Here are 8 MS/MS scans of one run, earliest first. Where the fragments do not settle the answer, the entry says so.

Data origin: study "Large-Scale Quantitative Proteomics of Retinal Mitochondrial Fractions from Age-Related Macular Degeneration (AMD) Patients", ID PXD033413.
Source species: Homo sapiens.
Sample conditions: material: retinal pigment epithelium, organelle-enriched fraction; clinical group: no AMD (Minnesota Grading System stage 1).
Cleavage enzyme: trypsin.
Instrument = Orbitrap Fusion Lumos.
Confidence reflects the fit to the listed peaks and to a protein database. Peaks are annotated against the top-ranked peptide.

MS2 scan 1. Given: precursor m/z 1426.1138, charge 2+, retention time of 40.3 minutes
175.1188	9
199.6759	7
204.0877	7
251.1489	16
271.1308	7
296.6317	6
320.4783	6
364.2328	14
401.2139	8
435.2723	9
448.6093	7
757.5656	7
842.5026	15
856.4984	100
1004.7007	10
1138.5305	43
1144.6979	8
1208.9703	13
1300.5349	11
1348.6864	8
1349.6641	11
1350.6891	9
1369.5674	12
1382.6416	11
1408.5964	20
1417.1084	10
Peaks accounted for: 175.1188 (y(1)), 401.2139 (y(3)), 1382.6416 (y(13)), 1300.5349 (y(24)++), 251.1489 (b(2)), 364.2328 (b(3)), 435.2723 (b(4)), 1417.1084 (p-NH3++)
Sequences that fit:
* LHLAGPC[Carbamidomethyl]C[Carbamidomethyl]PSEMDTTETSGPGNHPER at M+1 - 60%

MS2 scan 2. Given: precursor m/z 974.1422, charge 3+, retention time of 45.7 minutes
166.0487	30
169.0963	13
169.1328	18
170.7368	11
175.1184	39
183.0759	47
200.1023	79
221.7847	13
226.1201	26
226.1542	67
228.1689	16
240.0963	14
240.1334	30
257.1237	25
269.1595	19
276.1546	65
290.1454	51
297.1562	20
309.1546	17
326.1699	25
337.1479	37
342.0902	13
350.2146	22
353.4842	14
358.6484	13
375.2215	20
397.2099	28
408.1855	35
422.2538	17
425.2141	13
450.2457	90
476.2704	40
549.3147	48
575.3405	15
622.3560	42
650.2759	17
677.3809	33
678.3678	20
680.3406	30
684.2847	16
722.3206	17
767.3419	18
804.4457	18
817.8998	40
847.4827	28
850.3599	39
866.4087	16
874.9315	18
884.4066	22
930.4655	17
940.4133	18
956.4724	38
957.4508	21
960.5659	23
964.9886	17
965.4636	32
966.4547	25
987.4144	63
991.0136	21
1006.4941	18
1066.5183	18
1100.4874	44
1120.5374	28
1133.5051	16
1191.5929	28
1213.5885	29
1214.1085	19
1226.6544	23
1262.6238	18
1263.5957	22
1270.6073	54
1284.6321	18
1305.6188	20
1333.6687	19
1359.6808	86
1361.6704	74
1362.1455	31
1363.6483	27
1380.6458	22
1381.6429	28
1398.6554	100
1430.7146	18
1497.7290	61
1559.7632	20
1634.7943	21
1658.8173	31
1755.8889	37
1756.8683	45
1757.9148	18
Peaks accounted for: 276.1546 (y(2)), 375.2215 (y(3)), 476.2704 (y(4)), 575.3405 (y(5)), 804.4457 (y(7)), 1006.4941 (y(9)), 1120.5374 (y(10)), 1191.5929 (y(11)), 1359.6808 (y(13)), 680.3406 (y(13)++), 1430.7146 (y(14)), 1559.7632 (y(15)), 1755.8889 (y(17)), 991.0136 (y(19)++), 200.1023 (b(2)), 257.1237 (b(3)), 425.2141 (b(5)), 940.4133 (b(10)), 1262.6238 (b(13)), 1361.6704 (b(14)), 1658.8173 (b(17)), 183.0759 (b(2)-NH3), 240.0963 (b(3)-NH3), 337.1479 (b(4)-NH3), 408.1855 (b(5)-NH3), 1333.6687 (a(14)), 226.1201 (int(GPA)), 240.1334 (int(PAA)), 297.1562 (int(GPAA)), 326.1699 (int(PVE)), 397.2099 (int(PVEA)), 622.3560 (int(PKPVEA))
Sequences that fit:
* AQGPAAS[Formyl]AEEPKPVEAPAANSDQTVTVKE - 80%

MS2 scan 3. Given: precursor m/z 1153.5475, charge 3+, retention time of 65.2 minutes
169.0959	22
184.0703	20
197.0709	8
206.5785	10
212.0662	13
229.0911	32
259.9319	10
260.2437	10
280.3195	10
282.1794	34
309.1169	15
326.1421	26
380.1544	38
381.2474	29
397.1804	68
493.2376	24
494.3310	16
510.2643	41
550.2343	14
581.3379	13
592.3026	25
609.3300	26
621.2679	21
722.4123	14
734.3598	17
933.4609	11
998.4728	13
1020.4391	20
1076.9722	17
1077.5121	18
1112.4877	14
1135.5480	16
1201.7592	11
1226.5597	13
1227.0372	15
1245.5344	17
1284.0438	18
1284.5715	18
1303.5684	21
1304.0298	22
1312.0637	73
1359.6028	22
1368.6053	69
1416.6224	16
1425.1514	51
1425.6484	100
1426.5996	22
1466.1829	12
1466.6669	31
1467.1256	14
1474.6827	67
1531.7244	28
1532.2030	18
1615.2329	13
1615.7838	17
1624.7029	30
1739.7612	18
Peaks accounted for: 550.2343 (y(4)), 621.2679 (y(5)), 734.3598 (y(6)), 933.4609 (y(8)), 1227.0372 (y(22)++), 1284.0438 (y(23)++), 1425.6484 (y(26)++), 1531.7244 (y(28)++), 1615.7838 (y(30)++), 1077.5121 (y(30)+++), 229.0911 (b(2)), 326.1421 (b(3)), 397.1804 (b(4)), 510.2643 (b(5)), 609.3300 (b(6)), 722.4123 (b(7)), 1245.5344 (y(12)-H2O), 1359.6028 (y(13)-H2O), 1624.7029 (y(15)-H2O), 1739.7612 (y(16)-H2O), 1020.4391 (y(18)-H2O++), 1076.9722 (y(19)-H2O++), 1303.5684 (y(24)-H2O++), 1304.0298 (y(24)-NH3++), 1416.6224 (y(26)-H2O++), 1466.1829 (y(27)-H2O++), 1466.6669 (y(27)-NH3++), 212.0662 (b(2)-NH3), 309.1169 (b(3)-NH3), 380.1544 (b(4)-NH3), 493.2376 (b(5)-NH3), 592.3026 (b(6)-NH3), 581.3379 (a(6)), 169.0959 (int(PA)), 282.1794 (int(PAI)), 381.2474 (int(PAIV)), 494.3310 (int(PAIVI))
Sequences that fit:
* NNPAIVIIGNN[Ammonia-loss]GQIHYDHQNDGASQALASC[Carbamidomethyl]QR - 10%
* NNPAIVIIGNNGQIHYDHQN[Ammonia-loss]DGASQALASC[Carbamidomethyl]QR - 10%
* NNPAIVIIGNNGQ[Ammonia-loss]IHYDHQNDGASQALASC[Carbamidomethyl]QR - 5%
* NNPAIVIIGNNGQIHYDHQ[Ammonia-loss]NDGASQALASC[Carbamidomethyl]QR - 5%

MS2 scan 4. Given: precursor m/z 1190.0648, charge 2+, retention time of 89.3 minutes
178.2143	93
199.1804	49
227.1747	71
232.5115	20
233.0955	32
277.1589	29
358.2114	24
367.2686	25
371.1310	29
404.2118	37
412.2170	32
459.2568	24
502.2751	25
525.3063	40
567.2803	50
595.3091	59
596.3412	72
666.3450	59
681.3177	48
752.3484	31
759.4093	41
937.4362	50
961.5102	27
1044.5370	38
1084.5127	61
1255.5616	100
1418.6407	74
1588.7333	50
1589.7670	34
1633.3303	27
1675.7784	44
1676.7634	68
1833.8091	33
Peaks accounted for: 404.2118 (y(4)), 567.2803 (y(5)), 681.3177 (y(6)), 752.3484 (y(7)), 937.4362 (y(9)), 1084.5127 (y(10)), 1255.5616 (y(12)), 1418.6407 (y(13)), 1588.7333 (y(15)), 1675.7784 (y(16)), 1833.8091 (y(18)), 227.1747 (b(2)), 358.2114 (b(3)), 459.2568 (b(4)), 961.5102 (b(10)), 199.1804 (a(2)), 233.0955 (int(MT))
Sequences that fit:
* IIMTSSASGIYGNFGQANYS[Formyl]AAK - 85%
Monoisotopic mass: 2378.1213 Da
Bond coverage: 14 of 22
Taxon: Homo sapiens

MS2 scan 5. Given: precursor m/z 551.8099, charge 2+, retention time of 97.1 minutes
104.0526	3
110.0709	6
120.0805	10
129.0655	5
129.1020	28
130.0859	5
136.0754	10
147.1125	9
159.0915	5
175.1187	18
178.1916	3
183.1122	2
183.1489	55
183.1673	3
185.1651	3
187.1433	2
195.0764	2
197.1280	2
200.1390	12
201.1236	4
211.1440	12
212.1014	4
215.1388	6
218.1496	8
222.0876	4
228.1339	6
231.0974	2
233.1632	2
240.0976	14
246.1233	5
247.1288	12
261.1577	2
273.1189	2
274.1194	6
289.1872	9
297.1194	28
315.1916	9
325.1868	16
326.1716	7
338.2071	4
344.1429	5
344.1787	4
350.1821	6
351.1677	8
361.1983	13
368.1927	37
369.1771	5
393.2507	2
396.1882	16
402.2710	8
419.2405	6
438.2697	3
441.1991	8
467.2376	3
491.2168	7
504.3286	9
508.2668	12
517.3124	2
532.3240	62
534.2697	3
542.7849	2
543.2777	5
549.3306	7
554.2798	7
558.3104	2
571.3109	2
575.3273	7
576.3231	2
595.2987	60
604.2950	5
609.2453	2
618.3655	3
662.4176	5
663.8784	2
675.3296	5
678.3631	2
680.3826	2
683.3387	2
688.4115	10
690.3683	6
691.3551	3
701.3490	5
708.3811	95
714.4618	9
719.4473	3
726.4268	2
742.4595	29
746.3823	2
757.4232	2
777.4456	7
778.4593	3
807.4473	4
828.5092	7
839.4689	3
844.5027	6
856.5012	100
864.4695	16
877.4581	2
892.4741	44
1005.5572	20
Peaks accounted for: 147.1125 (y(1)), 218.1496 (y(2)), 289.1872 (y(3)), 402.2710 (y(4)), 549.3306 (y(5)), 662.4176 (y(6)), 777.4456 (y(7)), 892.4741 (y(8)), 1005.5572 (y(9)), 211.1440 (b(2)), 326.1716 (b(3)), 441.1991 (b(4)), 554.2798 (b(5)), 701.3490 (b(6)), 129.1020 (y(1)-H2O), 130.0859 (y(1)-NH3), 200.1390 (y(2)-H2O), 201.1236 (y(2)-NH3), 683.3387 (b(6)-H2O), 183.1489 (a(2)), 344.1429 (int(IDD)), 120.0805 (immonium F)
Sequences that fit:
* PIDDLFLAAK - 99%
Monoisotopic mass: 1101.6070 Da
Bond coverage: 9 of 9
Taxon: Homo sapiens

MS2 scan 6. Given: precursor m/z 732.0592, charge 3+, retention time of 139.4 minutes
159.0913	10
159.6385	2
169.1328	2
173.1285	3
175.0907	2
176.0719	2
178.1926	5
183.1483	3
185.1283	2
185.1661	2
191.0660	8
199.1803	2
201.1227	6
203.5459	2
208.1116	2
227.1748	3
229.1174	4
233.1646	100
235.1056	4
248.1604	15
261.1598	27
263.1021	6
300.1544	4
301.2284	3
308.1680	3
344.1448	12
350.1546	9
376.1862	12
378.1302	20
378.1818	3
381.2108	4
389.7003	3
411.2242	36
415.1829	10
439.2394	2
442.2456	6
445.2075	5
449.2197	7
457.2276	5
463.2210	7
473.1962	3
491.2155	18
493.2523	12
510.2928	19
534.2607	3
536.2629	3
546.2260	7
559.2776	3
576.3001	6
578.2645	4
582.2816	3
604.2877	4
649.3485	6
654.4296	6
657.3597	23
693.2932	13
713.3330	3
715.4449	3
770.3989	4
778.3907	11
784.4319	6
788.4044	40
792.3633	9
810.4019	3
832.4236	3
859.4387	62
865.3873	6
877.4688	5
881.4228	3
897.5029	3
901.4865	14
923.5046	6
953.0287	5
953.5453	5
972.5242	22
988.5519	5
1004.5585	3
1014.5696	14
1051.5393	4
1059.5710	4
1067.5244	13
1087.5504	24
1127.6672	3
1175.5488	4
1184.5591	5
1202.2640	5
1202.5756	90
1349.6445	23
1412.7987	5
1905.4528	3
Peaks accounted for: 191.0660 (y(2)), 1067.5244 (y(10)), 534.2607 (y(10)++), 308.1680 (b(3)), 493.2523 (b(5)), 788.4044 (b(8)), 901.4865 (b(9)), 1014.5696 (b(10)), 1127.6672 (b(11)), 953.0287 (b(18)++), 770.3989 (b(8)-H2O), 442.2456 (b(9)-H2O++)
Sequences that fit:
* AVHANPPTLLLPVAHMLEVGD - 80%

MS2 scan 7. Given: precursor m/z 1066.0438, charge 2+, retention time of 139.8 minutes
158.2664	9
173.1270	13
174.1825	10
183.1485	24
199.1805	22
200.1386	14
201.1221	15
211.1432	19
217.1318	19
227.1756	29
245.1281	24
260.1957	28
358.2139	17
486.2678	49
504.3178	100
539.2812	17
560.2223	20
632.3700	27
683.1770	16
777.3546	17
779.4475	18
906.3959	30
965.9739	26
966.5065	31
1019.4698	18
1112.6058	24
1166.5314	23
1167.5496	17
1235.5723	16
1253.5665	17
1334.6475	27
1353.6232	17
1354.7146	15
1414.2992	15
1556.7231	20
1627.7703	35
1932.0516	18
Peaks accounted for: 260.1957 (y(2)), 504.3178 (y(4)), 632.3700 (y(6)), 779.4475 (y(7)), 1112.6058 (y(10)), 1354.7146 (y(12)), 965.9739 (y(18)++), 201.1221 (b(2)), 777.3546 (b(8)), 906.3959 (b(9)), 1019.4698 (b(10)), 1166.5314 (b(11)), 1253.5665 (b(12)), 1556.7231 (b(15)), 1627.7703 (b(16)), 1235.5723 (b(12)-H2O), 1334.6475 (b(13)-H2O), 173.1270 (a(2)), 217.1318 (int(PF-CO)), 245.1281 (int(PF))
Sequences that fit:
* TVIGD[Dehydrated]HGDELFSVFGAPFLK - 45%
* TVIGDHGD[Dehydrated]ELFSVFGAPFLK - 40%
Taxon: Homo sapiens

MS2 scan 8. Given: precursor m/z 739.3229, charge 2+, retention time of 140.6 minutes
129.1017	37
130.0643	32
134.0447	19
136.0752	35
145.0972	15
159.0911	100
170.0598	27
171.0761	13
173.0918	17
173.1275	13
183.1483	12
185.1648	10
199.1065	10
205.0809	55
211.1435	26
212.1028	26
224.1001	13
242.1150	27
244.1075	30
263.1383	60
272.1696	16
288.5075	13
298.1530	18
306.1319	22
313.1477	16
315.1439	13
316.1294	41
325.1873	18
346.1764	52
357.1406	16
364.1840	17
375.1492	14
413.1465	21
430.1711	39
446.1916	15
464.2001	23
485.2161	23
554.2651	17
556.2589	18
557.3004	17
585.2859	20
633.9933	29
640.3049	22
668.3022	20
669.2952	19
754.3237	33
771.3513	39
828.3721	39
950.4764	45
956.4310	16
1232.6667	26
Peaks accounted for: 134.0447 (y(1)), 205.0809 (y(2)), 306.1319 (y(3)), 464.2001 (y(5)), 316.1294 (b(2)), 430.1711 (b(3)), 640.3049 (b(5)), 771.3513 (b(6)), 828.3721 (b(7)), 375.1492 (y(4)-H2O), 446.1916 (y(5)-H2O), 413.1465 (b(3)-NH3), 754.3237 (b(6)-NH3), 315.1439 (int(GWA)), 325.1873 (int(NPL)), 585.2859 (int(PLMGW)), 159.0911 (immonium W)
Sequences that fit:
* WENPLMGWASTAD - 99%
Monoisotopic mass: 1476.6344 Da
Bond coverage: 9 of 12
Taxon: Homo sapiens